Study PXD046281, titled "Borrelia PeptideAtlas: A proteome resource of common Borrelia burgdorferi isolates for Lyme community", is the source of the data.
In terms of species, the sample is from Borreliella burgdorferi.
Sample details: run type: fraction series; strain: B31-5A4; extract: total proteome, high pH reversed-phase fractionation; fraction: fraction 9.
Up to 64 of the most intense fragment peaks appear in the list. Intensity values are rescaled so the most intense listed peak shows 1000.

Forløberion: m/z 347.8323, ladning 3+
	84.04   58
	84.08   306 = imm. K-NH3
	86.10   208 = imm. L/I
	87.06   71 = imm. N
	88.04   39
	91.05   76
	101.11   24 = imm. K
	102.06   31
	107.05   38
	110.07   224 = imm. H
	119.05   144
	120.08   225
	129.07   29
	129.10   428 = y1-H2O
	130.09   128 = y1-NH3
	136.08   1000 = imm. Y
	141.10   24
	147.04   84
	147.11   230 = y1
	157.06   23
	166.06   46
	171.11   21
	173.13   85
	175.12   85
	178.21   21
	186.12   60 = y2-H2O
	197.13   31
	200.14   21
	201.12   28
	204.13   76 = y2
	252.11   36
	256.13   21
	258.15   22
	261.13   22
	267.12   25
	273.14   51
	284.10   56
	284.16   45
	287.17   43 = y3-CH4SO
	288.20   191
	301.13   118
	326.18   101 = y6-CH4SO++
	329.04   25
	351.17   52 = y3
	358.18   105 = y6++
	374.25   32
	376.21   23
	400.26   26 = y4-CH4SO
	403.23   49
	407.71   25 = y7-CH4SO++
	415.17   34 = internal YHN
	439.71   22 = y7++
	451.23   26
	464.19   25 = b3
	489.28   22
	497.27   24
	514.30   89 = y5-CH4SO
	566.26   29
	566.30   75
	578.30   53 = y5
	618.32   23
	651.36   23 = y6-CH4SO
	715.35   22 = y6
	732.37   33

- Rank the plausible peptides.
  - YYHNLM[Oxidation]GK (confidence 0.99)

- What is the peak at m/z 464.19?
  You are looking at b3 at m/z 464.19, which corresponds to the first 3 residues (YYH), charge 1+.

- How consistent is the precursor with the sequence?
  Calculated m/z: 347.8323; error: +0.1 ppm.

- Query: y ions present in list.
  y1, y2, y3, y5, y6 and y7.

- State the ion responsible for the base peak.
  The ion at m/z 136.08 is imm. Y, corresponding to the immonium ion of tyrosine.